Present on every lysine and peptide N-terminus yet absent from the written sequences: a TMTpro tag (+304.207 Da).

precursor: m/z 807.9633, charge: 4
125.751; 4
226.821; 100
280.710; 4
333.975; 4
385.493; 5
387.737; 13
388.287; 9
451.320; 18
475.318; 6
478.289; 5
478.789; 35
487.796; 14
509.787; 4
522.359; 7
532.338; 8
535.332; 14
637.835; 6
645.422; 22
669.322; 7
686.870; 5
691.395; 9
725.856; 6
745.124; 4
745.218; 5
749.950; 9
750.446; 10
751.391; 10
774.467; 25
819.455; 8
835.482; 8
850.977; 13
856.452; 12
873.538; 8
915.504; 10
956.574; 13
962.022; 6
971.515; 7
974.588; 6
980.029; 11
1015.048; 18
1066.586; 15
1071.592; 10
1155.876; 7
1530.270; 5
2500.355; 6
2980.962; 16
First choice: AVGIEVTLLAQESDKPLPEEAALAR
Reliability: 0.99
Mods: only the fixed ones
Molecular formula: C131[13C]14H244N32[15N]4O45
Calculated monoisotopic mass: 3227.8262 Da
Intensity explained: 34%
Cleavages seen: 13 of 24
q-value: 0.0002
Order not fixed by the main ion series: A1-V2, A10-Q11, S13-D14, P16-L17, P18-R25
Peak annotations:
b5+ 774.467
b4+ 645.422
y16++ 1015.048
y10+ 1066.586
b7-H2O+ 956.574
y13++ 850.977
y8+ 856.452
y14++ 915.504
y11++ iso1 750.446
y17++ 1071.592
y11++ 749.950
b6+ 873.538
b3+ 532.338
b7+ 974.588
b2+ 475.318

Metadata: The protease here was trypsin. Instrument for these spectra: Orbitrap Fusion Lumos.